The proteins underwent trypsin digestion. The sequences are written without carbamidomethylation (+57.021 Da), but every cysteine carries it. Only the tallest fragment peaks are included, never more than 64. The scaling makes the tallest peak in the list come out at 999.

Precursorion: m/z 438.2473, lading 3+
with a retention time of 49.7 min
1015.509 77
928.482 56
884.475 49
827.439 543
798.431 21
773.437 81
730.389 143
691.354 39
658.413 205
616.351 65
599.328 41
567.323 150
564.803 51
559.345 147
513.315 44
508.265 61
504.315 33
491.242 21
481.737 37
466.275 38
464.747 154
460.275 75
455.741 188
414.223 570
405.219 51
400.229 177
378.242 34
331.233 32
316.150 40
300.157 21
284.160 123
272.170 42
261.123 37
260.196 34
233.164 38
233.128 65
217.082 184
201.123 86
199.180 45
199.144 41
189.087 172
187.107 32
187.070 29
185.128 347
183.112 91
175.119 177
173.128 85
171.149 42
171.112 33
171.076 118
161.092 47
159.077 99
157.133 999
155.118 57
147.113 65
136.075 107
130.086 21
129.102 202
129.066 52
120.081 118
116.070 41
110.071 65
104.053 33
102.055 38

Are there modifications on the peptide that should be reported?
Negative.

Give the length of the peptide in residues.
Its length is 11 residues.

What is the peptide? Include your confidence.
{"AILSTPYTYKR": "99%"}

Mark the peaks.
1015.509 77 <y8>
928.482 56 <y7>
884.475 49 <?>
827.439 543 <y6>
798.431 21 <?>
773.437 81 <?>
730.389 143 <y5>
691.354 39 <?>
658.413 205 <?>
616.351 65 <?>
599.328 41 <?>
567.323 150 <y4>
564.803 51 <y9^2>
559.345 147 <?>
513.315 44 <?>
508.265 61 <y8^2>
504.315 33 <?>
491.242 21 <?>
481.737 37 <?>
466.275 38 <y3>
464.747 154 <y7^2>
460.275 75 <?>
455.741 188 <y7-H2O^2>
414.223 570 <y6^2>
405.219 51 <y6-H2O^2>
400.229 177 <?>
378.242 34 <?>
331.233 32 <?>
316.150 40 <?>
300.157 21 <?>
284.160 123 <?>
272.170 42 <?>
261.123 37 <PY internal>
260.196 34 <?>
233.164 38 <?>
233.128 65 <PY-CO internal>
217.082 184 <?>
201.123 86 <LS internal>
199.180 45 <?>
199.144 41 <?>
189.087 172 <ST internal>
187.107 32 <?>
187.070 29 <?>
185.128 347 <b2>
183.112 91 <LS-H2O internal>
175.119 177 <y1>
173.128 85 <LS-CO internal>
171.149 42 <?>
171.112 33 <?>
171.076 118 <ST-H2O internal>
161.092 47 <ST-CO internal>
159.077 99 <?>
157.133 999 <a2>
155.118 57 <?>
147.113 65 <?>
136.075 107 <imm. Y>
130.086 21 <?>
129.102 202 <?>
129.066 52 <?>
120.081 118 <?>
116.070 41 <?>
110.071 65 <?>
104.053 33 <?>
102.055 38 <?>